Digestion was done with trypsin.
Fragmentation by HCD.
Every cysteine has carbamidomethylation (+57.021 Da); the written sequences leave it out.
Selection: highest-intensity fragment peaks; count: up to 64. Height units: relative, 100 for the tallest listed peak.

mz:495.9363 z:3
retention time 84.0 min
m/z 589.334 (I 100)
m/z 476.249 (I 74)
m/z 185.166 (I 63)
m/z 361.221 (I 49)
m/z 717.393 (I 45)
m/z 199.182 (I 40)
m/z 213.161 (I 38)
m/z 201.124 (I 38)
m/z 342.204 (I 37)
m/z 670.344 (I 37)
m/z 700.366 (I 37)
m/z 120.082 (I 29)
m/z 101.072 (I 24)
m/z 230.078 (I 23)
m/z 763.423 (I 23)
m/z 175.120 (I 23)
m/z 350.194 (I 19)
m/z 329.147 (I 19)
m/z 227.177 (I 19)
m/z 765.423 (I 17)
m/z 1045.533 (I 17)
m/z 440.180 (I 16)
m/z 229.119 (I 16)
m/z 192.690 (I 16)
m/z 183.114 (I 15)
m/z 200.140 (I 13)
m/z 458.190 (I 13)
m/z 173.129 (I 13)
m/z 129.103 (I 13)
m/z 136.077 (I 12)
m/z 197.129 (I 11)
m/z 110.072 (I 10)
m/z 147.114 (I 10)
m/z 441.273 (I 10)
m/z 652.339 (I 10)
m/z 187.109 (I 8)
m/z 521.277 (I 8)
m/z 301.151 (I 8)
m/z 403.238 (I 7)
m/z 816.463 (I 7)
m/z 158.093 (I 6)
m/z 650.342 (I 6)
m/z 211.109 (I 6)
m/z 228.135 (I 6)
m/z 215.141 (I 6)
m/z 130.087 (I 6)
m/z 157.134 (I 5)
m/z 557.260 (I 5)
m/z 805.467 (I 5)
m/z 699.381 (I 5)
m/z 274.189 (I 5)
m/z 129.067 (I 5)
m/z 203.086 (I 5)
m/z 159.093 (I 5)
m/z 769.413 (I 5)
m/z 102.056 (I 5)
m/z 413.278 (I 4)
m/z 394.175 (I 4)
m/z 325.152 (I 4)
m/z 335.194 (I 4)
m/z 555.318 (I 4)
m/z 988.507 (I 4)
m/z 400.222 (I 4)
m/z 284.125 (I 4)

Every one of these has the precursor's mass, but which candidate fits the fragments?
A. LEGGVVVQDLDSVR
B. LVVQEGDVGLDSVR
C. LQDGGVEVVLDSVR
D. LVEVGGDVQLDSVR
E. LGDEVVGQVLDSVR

D, namely LVEVGGDVQLDSVR.

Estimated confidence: confident, 99%
Ion assignments: 101.072 [Imm-Q], 102.056 [Imm-E], 158.093 [y1-17], 175.120 [y1], 185.166 [a2], 187.109 [SV internal], 200.140 [VQ-28 internal], 201.124 [VE-28 internal], 211.109 [VE-18 internal], 213.161 [b2], 228.135 [VQ internal], 229.119 [VE internal], 230.078 [GGD internal], 274.189 [y2], 329.147 [VGGD internal], 342.204 [b3], 350.194 [y6-18^2+], 361.221 [y3], 400.222 [y7-17^2+], 413.278 [a4], 441.273 [b4], 476.249 [y4], 555.318 [b6], 589.334 [y5], 652.339 [b7-18], 670.344 [b7], 699.381 [y6-18], 700.366 [y6-17], 717.393 [y6], 769.413 [b8], 816.463 [y7], 988.507 [y9], 1045.533 [y10]